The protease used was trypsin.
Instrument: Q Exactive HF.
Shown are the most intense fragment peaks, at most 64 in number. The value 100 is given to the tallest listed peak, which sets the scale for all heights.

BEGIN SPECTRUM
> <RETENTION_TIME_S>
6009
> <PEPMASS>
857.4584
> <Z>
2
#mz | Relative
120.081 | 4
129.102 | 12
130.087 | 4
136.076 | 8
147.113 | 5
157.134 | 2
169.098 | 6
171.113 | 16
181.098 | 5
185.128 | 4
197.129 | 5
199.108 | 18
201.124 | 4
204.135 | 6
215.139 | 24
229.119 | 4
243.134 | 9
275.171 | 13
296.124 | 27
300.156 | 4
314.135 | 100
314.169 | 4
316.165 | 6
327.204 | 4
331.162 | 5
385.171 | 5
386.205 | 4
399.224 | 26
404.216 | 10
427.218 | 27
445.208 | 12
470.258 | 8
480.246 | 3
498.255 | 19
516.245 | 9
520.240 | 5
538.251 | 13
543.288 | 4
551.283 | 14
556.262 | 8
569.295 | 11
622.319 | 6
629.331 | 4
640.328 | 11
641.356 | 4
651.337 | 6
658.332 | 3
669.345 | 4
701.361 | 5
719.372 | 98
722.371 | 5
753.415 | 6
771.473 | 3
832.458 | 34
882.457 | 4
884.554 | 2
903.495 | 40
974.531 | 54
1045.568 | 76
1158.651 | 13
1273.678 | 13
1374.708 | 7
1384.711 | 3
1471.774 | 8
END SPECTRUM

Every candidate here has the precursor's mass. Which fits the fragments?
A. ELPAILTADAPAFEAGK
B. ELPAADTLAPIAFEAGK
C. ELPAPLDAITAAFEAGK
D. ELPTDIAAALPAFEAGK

Result: D, ELPTDIAAALPAFEAGK.

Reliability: 0.99
Interpreted peaks: 147.11 is y1, 204.14 is y2, 275.17 is y3, 404.22 is y4, 551.28 is y5, 622.32 is y6, 719.37 is y7, 832.46 is y8, 903.50 is y9, 974.53 is y10, 1045.57 is y11, 1158.65 is y12, 1273.68 is y13, 1471.77 is y15, 243.13 is b2, 556.26 is b5, 669.35 is b6, 882.46 is b9, 129.10 is y1-H2O, 130.09 is y1-NH3, 386.21 is y4-H2O, 701.36 is y7-H2O, 538.25 is b5-H2O, 651.34 is b6-H2O, 722.37 is b7-H2O, 215.14 is a2, 157.13 is internal-IA-CO, 169.10 is internal-PA, 171.11 is internal-PT-CO, 181.10 is internal-PT-H2O, 185.13 is internal-IA, 199.11 is internal-PT, 201.12 is internal-DI-CO, 229.12 is internal-DI, 296.12 is internal-PTD-H2O, 300.16 is internal-DIA, 314.14 is internal-PTD, 316.17 is internal-PAF, 327.20 is internal-IAAA, 427.22 is internal-LPTD, 445.21 is internal-PAFE, 498.26 is internal-PTDIA, 516.25 is internal-PAFEA, 569.30 is internal-PTDIAA, 120.08 is imm. F